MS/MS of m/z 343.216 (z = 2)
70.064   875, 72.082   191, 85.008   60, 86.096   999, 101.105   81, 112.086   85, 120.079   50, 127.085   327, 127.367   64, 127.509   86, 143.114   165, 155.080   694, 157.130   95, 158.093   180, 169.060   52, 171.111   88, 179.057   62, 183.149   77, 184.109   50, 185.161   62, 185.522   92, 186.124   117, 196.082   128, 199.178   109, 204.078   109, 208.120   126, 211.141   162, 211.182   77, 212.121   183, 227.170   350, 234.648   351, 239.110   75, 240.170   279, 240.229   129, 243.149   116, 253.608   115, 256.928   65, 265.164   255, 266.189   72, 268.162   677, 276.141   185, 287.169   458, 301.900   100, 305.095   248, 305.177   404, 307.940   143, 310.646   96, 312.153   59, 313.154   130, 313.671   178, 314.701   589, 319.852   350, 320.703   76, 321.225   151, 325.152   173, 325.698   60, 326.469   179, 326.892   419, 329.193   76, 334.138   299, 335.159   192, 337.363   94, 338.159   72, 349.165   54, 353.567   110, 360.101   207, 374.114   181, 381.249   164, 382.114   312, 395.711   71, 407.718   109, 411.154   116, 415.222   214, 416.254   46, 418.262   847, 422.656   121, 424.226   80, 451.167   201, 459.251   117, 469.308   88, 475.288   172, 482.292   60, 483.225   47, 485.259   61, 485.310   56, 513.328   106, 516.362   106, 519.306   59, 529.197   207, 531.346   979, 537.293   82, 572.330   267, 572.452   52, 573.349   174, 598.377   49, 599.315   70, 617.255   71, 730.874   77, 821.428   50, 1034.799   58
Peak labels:
  305.177 y3 +TGK
  418.262 y4 +L
  531.346 y5 +L
  314.701 y6²⁺ +P
  155.080 b2 +GP
  268.162 b3 +L
  381.249 b4 +L
  482.292 b5 +T
  186.124 y2-H2O
  287.169 y3-H2O
  513.328 y5-H2O
  127.085 a2
  240.170 a3
  70.064 immonium P
  86.096 immonium L/I
Best match: GPLLTGK
Est. probability: 80%
Other possibilities: none in contention
Precursor neutral mass: 684.417 Da

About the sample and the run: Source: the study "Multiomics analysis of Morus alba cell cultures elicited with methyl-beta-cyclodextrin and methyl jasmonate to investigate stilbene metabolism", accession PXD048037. Taxon: Morus alba. Conditions of this sample: material: suspension culture cells; extract: total protein, phenol extraction, tryptic digest. Cleavage enzyme: trypsin. Mass spectrometer: 6550 iFunnel Q-TOF LC/MS. Fragmentation method: CID.